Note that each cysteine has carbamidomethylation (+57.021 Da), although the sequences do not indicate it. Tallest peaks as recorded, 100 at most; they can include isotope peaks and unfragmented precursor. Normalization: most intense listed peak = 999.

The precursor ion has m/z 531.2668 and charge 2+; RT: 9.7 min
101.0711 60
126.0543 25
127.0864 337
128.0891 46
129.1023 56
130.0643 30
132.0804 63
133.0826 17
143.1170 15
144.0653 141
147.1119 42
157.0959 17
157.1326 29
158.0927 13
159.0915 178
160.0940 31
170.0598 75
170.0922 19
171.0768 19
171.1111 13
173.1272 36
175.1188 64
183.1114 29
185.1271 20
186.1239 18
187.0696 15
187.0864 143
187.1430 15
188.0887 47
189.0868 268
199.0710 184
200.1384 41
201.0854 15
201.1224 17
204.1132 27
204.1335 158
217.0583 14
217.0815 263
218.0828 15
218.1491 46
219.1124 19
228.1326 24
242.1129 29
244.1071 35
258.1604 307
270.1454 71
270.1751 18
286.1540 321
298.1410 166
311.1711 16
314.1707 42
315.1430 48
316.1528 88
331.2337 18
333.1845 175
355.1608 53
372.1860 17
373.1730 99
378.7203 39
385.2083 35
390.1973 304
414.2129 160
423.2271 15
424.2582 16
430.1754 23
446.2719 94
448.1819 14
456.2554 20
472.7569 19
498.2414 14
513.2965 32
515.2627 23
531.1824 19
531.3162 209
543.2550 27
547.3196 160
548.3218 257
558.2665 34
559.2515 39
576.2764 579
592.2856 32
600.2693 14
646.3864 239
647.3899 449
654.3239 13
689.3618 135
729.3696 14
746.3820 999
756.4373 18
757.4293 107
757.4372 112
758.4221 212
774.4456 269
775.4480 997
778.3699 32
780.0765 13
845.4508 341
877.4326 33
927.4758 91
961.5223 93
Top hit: DTVGIWGEGK
Confidence in the match: almost certain, 99%
Alternative assignments: none
Modifications: none; Chemical formula: C47H72N12O16; Calculated monoisotopic mass: 1060.5189 Da; Precursor neutral mass: 1060.519 Da; Order taken from the database: D1-T2, G7-E8
Annotation:
y7+	746.38
y5+	576.28
y8+	845.45
y4+	390.20
a2+	189.09
b2+	217.08
b2-H2O+	199.07
W immonium	159.09
b3-H2O+	298.14
internal-GIWG	414.21
y2+	204.13
y6+	689.36
b4+	373.17
b3+	316.15
y1-H2O+	129.10
b4-H2O+	355.16
y1+	147.11
y5-NH3+	559.25
y5-H2O+	558.27
W immonium M+1	160.09
y2-H2O+	186.12
y4-H2O+	372.19
b2+ M+1	218.08
y8++	423.23
b6-H2O+	654.32

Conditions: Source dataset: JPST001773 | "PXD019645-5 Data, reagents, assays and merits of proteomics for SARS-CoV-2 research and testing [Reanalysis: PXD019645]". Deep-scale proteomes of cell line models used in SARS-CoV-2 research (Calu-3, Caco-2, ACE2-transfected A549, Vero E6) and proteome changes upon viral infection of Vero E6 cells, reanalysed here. Peptides were produced with trypsin as the protease. The instrument used was Orbitrap Fusion Lumos.